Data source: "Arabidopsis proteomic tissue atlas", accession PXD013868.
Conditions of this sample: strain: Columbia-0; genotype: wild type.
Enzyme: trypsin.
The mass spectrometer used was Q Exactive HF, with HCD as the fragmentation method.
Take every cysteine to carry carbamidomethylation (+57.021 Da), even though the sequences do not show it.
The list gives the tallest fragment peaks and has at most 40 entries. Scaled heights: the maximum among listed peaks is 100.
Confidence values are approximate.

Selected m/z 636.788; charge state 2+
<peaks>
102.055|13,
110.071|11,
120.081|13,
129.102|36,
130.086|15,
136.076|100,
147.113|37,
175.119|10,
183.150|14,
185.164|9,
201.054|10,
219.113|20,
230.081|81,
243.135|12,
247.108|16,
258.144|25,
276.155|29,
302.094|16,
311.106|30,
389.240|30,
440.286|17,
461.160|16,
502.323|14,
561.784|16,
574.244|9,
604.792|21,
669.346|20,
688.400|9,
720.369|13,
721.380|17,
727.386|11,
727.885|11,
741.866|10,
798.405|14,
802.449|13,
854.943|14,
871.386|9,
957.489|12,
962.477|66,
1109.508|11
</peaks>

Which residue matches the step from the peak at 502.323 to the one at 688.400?
The observed gap, 186.077, agrees with the residue mass of tryptophan (W), 186.079.

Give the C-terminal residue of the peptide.
Lysine [K].

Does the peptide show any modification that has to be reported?
Yes: oxidation on M2.

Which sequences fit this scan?
  YM(+15.99)CNWLLEK, near certain, 99%

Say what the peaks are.
- 102.055: immonium E
- 129.102: y1-H2O
- 130.086: y1-NH3
- 136.076: immonium Y
- 147.113: y1
- 243.135: int(LE)
- 247.108: b2-CH4SO
- 258.144: y2-H2O
- 276.155: y2
- 311.106: b2
- 389.240: y3
- 461.160: int(CNW)
- 502.323: y4
- 574.244: int(CNWL)
- 604.792: p-CH4SO 2+
- 688.400: y5
- 802.449: y6
- 962.477: y7
- 1109.508: y8

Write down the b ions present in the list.
b2.

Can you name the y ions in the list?
y1, y2, y3, y4, y5, y6, y7 and y8.

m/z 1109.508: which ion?
m/z 1109.508 is y8: the last 8 residues (MCNWLLEK), charge 1+.

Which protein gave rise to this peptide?
Asparagine--tRNA ligase, cytoplasmic 1 (SYNC1, Q9SW96), residues 375 to 383 (shared; other genes: 2).